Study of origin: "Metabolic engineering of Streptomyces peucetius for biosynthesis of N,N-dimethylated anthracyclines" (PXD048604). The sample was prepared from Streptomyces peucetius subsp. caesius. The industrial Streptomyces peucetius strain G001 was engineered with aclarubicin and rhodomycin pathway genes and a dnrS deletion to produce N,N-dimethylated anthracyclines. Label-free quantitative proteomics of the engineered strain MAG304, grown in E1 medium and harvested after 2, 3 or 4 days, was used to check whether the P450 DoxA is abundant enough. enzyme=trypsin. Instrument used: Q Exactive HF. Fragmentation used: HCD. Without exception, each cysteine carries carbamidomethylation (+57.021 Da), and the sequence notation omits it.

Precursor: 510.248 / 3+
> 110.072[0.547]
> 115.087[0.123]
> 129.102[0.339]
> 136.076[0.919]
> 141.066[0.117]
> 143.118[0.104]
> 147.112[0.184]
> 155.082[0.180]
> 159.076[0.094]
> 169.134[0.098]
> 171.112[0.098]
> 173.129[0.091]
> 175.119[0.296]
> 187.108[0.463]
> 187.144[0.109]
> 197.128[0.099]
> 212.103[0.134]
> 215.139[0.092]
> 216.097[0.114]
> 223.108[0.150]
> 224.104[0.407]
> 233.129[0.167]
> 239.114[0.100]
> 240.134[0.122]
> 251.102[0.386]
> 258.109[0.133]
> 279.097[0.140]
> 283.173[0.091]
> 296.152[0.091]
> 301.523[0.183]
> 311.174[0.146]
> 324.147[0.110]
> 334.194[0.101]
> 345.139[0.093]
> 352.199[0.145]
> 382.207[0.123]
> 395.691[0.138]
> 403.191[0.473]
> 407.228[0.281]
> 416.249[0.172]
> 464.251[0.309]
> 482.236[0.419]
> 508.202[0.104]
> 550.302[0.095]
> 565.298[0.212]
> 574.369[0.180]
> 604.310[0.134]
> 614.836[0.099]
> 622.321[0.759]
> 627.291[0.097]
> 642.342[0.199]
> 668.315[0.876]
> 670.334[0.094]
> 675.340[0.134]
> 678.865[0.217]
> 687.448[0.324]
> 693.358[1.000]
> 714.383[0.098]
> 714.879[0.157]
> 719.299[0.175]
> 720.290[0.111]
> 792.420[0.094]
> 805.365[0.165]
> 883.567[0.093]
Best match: YSQEAGTVAGTGPYK (prob. 0.99)
Calculated monoisotopic mass: 1527.7205 Da
Intensity explained: 40%
Cleavages seen: 9 of 14
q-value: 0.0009
Protein match: ABC transporter substrate-binding protein (OGH68_25845, A0ABY6IC16)
Protein positions: 223-237
Protein's organism: Streptomyces peucetius
Stretches of unproven order: Y1-S2, Q3-E4, A5-T7, P13-Y14
Annotation: y1-18 129.102; imm(Y) 136.076; y1 147.112; internal-GTG 216.097; a2 223.108; b2 251.102; internal-EAG 258.109; internal-SQE 345.139; y3 407.228; y4 464.251; b4 508.202; y5 565.298; y6-18 604.310; y6 622.321; y7-18 675.340; y7 693.358; b7-18 719.299; b7-17 720.290; y8 792.420